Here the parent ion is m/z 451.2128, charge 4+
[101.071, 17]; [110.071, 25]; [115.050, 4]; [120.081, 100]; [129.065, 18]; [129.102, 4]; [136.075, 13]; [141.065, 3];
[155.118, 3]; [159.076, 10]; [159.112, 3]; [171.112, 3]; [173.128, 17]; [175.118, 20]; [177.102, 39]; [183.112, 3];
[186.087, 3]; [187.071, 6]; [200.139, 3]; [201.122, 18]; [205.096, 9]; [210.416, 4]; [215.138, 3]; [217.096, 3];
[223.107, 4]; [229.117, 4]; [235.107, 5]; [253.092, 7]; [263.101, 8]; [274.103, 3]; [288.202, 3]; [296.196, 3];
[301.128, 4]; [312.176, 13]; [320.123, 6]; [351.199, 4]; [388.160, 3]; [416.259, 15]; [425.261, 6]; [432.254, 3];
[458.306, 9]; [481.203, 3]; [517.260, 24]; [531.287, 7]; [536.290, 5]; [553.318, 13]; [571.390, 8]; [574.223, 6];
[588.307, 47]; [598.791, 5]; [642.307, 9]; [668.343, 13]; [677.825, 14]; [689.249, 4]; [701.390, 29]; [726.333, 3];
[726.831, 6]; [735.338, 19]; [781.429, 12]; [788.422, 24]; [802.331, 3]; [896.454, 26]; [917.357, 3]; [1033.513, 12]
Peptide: AGGFDASYHDLDQIHR (prob. 99%)
PTMs: none | Molecular formula: C78H112N24O26 | Calculated monoisotopic mass: 1800.8180 Da | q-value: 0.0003 | Protein match: Carboxypeptidase B-like (LOC116306475, A0A6P8IYZ4) | Residues: 109-124 | Residues whose order the peaks leave open: A1-G2
Ions assigned:
  175.118 y1
  312.176 y2
  425.261 y3
  553.318 y4
  668.343 y5
  781.429 y6
  896.454 y7
  1033.513 y8
  517.260 y8^2
  598.791 y9^2
  642.307 y10^2
  677.825 y11^2
  735.338 y12^2
  129.065 b2
  186.087 b3
  536.290 y4-NH3
  726.333 y12-H2O^2
  726.831 y12-NH3^2
  101.071 a2
  115.050 internal-GG
  141.065 internal-AS-H2O
  159.076 internal-AS
  177.102 internal-GF-CO
  187.071 internal-DA
  201.122 internal-DL-CO
  205.096 internal-GF
  229.117 internal-DL
  235.107 internal-FD-CO
  253.092 internal-HD
  263.101 internal-FD
  274.103 internal-DAS
  301.128 internal-YH
  320.123 internal-GFD
  388.160 internal-SYH
  481.203 internal-HDLD
  110.071 imm. H
  120.081 imm. F
  136.075 imm. Y

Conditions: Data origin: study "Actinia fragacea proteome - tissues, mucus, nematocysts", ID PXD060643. The sample originates from Actinia fragacea. Sample details: extract: SDT buffer protein extract, trypsin digest. The proteins were cleaved with trypsin. The mass spectrometer was Q Exactive HF.